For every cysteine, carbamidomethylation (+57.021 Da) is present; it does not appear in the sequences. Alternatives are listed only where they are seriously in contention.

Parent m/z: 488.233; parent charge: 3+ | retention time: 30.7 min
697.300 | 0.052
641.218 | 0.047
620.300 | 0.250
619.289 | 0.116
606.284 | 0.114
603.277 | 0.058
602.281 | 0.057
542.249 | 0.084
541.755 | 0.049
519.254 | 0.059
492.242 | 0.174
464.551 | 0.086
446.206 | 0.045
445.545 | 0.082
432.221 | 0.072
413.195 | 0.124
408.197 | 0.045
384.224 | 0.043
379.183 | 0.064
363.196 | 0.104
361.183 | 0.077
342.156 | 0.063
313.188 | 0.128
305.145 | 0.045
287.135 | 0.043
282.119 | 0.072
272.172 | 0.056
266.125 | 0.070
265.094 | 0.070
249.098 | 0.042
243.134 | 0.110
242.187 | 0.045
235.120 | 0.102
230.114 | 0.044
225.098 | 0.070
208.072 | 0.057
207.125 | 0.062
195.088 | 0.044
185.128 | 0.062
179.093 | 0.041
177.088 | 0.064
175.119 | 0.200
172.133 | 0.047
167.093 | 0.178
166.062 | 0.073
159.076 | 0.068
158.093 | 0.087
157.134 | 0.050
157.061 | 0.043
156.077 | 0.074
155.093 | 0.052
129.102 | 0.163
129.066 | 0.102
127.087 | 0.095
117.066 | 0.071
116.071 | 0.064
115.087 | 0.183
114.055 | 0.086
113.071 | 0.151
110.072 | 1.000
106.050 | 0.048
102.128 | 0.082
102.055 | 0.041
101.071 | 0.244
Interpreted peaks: y1 (175.119); y3 (363.196); y4 (492.242); y5 (620.300); y6^2 (379.183); y11^3 (445.545); y12^3 (464.551); b2 (129.066); b6 (619.289); y1-NH3 (158.093); y5-NH3 (603.277); y9-H2O^2 (541.755); y9-NH3^2 (542.249); b8-H2O^2 (413.195); a2 (101.071); internal-PH-CO (207.125); internal-SH (225.098); internal-PH (235.120); internal-HQ (266.125); E immonium (102.055); H immonium (110.072)
Plausible peptides: {"AGPHQQSHQESTR": "firm"}
Molecular formula: C58H91N23O22; Explained intensity: 50%; Observed mass: 1461.677 Da; Specificity: one end was not made by the enzyme

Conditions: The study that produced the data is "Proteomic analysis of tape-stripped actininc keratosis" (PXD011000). The sample derives from Homo sapiens. Experimental condition: material: skin stratum corneum (tape strip); clinical group: actinic keratosis lesion. For digestion, trypsin was used. Tandem mass spectra were obtained on Q Exactive by means of HCD fragmentation.